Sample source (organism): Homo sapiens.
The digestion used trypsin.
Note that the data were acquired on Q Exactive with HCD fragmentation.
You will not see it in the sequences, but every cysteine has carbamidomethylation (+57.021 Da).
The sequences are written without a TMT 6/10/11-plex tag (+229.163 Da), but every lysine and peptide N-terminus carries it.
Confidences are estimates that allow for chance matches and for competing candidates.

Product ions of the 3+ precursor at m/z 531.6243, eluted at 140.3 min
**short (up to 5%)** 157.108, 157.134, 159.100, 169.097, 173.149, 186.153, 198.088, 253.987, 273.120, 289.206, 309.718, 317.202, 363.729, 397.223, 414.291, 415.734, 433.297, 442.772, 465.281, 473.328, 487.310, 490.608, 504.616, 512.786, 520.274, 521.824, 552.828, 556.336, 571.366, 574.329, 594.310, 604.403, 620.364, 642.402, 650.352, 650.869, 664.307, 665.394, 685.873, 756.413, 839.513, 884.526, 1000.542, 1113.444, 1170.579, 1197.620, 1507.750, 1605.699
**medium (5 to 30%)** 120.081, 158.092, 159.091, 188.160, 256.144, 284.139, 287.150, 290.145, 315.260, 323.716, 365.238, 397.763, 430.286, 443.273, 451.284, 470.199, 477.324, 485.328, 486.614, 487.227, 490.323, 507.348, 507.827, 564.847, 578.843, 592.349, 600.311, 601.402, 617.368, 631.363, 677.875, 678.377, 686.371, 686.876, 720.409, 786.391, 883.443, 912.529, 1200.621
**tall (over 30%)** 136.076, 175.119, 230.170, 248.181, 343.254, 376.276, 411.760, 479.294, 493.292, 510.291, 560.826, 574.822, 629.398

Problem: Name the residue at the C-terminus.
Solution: It is arginine (R).

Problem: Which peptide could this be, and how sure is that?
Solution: LFRPWLNM(ox)DR
Confidence in the match: confident

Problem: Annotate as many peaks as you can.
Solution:
120.08 F immonium
157.11 y(1)-H2O
158.09 y(1)-NH3
159.09 W immonium
175.12 y(1)
230.17 intact tag
273.12 y(2)-NH3
290.15 y(2)
315.26 a(1)
323.72 b(3)++
343.25 b(1)
363.73 b(4)-NH3++
397.22 internal PWL
465.28 b(5)++
487.23 y(4)-CH4SO
490.32 b(2)
510.29 parent-CH4SO+++
521.82 b(6)++
578.84 b(7)++
600.31 y(5)-CH4SO
629.40 b(3)-NH3
664.31 y(5)
786.39 y(6)-CH4SO
883.44 y(7)-CH4SO
912.53 b(5)-NH3

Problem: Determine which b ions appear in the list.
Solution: b1, b2, b3, b5, b6 and b7.

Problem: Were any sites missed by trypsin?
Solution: None present.

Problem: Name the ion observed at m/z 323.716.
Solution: The ion at m/z 323.716 is b(3)++, corresponding to the first 3 residues (LFR), charge 2+.